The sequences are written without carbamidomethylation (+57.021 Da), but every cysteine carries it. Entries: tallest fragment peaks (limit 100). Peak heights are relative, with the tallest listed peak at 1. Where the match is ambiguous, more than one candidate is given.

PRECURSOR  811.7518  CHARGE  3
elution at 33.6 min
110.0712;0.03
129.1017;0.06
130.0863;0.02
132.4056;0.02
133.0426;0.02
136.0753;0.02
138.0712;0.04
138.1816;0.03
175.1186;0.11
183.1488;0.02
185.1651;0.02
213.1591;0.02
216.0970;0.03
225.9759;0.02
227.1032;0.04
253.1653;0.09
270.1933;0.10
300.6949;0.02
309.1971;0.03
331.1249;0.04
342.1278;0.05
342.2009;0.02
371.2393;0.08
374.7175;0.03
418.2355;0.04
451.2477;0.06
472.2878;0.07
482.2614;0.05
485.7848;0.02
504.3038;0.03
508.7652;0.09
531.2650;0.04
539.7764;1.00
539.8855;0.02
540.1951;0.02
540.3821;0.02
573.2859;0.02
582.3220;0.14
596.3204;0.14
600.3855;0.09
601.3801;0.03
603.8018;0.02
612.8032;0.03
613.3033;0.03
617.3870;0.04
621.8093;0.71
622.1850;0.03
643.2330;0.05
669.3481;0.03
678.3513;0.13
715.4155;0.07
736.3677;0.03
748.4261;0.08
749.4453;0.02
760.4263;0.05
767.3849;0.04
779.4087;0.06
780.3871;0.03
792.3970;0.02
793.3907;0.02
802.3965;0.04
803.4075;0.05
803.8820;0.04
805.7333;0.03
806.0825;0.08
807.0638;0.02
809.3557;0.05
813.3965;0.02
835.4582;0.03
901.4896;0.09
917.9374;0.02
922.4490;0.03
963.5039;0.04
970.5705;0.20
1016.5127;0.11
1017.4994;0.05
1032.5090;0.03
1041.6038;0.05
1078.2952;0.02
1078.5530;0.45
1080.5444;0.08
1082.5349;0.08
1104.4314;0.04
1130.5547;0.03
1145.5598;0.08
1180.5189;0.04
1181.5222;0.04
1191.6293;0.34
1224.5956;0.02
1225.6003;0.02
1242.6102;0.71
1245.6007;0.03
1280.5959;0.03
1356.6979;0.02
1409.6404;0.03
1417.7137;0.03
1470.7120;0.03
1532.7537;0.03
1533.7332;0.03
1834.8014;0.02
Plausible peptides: {"LRPHLMSQDIPEDWDKTPVR": "99%"}
Theoretical neutral mass: 2432.2271 Da
Precursor mass error: +2.7 ppm
Intensity explained: 75%
Backbone bonds with an ion: 17 of 19
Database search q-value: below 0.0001
Precursor neutral mass: 2432.234 Da
Order not fixed by the main ion series: L1-R2, P3-H4
What each peak is:
110.0712: immonium H
175.1186: y1
216.0970: int. SQ
227.1032: int. PE
253.1653: b2-NH3
270.1933: b2
300.6949: y5(2+)
309.1971: b5(2+)
331.1249: int. SQD
342.1278: int. PED
371.2393: y3
374.7175: b6(2+)
418.2355: b7(2+)
451.2477: y7(2+)
472.2878: y4
482.2614: b8(2+)
504.3038: b4
508.7652: y8(2+)
531.2650: b9-NH3(2+)
539.7764: b9(2+)
573.2859: y9(2+)
596.3204: b10(2+)
600.3855: y5
612.8032: y10-H2O(2+)
613.3033: y10-NH3(2+)
617.3870: b5
621.8093: y10(2+)
643.2330: int. PEDWD
669.3481: y11-H2O(2+)
678.3513: y11(2+)
715.4155: y6
748.4261: b6
806.0825: precursor-NH3(3+)
835.4582: b7
901.4896: y7
1016.5127: y8
1078.5530: b9
1080.5444: b18(2+)
1082.5349: y18(2+)
1145.5598: y9
1191.6293: b10
1224.5956: y10-H2O
1225.6003: y10-NH3
1242.6102: y10
1417.7137: b12
1470.7120: y12
1532.7537: b13

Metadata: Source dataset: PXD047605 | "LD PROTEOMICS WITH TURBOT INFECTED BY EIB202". Organism of origin: Scophthalmus maximus. Recorded for this sample: material: liver lipid droplets; time: 48 hours post-injection; treatment: PBS injection (control). The proteins underwent trypsin digestion. Fragmentation: HCD; instrument: Q Exactive HF.